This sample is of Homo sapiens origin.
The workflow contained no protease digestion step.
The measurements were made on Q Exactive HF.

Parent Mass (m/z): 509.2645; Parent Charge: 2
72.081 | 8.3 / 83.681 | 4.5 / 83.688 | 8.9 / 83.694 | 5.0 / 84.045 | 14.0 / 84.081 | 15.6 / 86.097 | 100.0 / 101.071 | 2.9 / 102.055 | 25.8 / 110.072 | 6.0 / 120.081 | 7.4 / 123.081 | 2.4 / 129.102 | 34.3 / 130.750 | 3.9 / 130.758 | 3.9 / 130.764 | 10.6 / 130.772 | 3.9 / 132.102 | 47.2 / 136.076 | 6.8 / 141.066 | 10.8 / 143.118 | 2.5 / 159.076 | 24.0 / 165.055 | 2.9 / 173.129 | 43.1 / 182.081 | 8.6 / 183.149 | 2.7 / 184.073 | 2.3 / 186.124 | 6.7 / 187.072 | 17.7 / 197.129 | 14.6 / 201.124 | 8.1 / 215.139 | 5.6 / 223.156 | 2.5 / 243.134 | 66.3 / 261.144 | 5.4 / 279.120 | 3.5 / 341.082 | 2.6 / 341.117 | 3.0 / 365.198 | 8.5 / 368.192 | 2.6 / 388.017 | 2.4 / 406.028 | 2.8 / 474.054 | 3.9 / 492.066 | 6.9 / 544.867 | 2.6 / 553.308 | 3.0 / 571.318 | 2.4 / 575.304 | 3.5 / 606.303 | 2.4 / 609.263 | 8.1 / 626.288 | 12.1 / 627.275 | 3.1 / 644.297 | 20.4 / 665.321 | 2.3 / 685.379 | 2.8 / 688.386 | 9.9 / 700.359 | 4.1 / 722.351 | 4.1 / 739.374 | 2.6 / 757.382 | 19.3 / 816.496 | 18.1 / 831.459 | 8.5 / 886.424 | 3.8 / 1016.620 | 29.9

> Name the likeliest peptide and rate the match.
1) TVNQSNIEL [fairly confident, 95%]

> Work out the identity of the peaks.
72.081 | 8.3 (imm. V) / 83.681 | 4.5 (unknown) / 83.688 | 8.9 (unknown) / 83.694 | 5.0 (unknown) / 84.045 | 14.0 (imm. E-18) / 84.081 | 15.6 (unknown) / 86.097 | 100.0 (imm. L/I) / 101.071 | 2.9 (imm. Q) / 102.055 | 25.8 (imm. E) / 110.072 | 6.0 (unknown) / 120.081 | 7.4 (unknown) / 123.081 | 2.4 (unknown) / 129.102 | 34.3 (unknown) / 130.750 | 3.9 (unknown) / 130.758 | 3.9 (unknown) / 130.764 | 10.6 (unknown) / 130.772 | 3.9 (unknown) / 132.102 | 47.2 (y1) / 136.076 | 6.8 (unknown) / 141.066 | 10.8 (unknown) / 143.118 | 2.5 (unknown) / 159.076 | 24.0 (unknown) / 165.055 | 2.9 (unknown) / 173.129 | 43.1 (a2) / 182.081 | 8.6 (unknown) / 183.149 | 2.7 (unknown) / 184.073 | 2.3 (unknown) / 186.124 | 6.7 (unknown) / 187.072 | 17.7 (unknown) / 197.129 | 14.6 (unknown) / 201.124 | 8.1 (b2) / 215.139 | 5.6 (unknown) / 223.156 | 2.5 (unknown) / 243.134 | 66.3 (y2-18) / 261.144 | 5.4 (y2) / 279.120 | 3.5 (unknown) / 341.082 | 2.6 (unknown) / 341.117 | 3.0 (unknown) / 365.198 | 8.5 (unknown) / 368.192 | 2.6 (unknown) / 388.017 | 2.4 (unknown) / 406.028 | 2.8 (unknown) / 474.054 | 3.9 (unknown) / 492.066 | 6.9 (unknown) / 544.867 | 2.6 (unknown) / 553.308 | 3.0 (unknown) / 571.318 | 2.4 (unknown) / 575.304 | 3.5 (y5) / 606.303 | 2.4 (unknown) / 609.263 | 8.1 (unknown) / 626.288 | 12.1 (b6-18) / 627.275 | 3.1 (b6-17) / 644.297 | 20.4 (b6) / 665.321 | 2.3 (unknown) / 685.379 | 2.8 (unknown) / 688.386 | 9.9 (unknown) / 700.359 | 4.1 (unknown) / 722.351 | 4.1 (unknown) / 739.374 | 2.6 (b7-18) / 757.382 | 19.3 (b7) / 816.496 | 18.1 (unknown) / 831.459 | 8.5 (unknown) / 886.424 | 3.8 (b8) / 1016.620 | 29.9 (unknown)

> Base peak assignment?
The ion imm. L/I accounts for m/z 86.097: the immonium ion of leucine or isoleucine.

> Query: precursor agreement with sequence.
Against the calculated m/z of 509.2642, the error is +0.6 ppm.

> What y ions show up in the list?
y1, y2 and y5.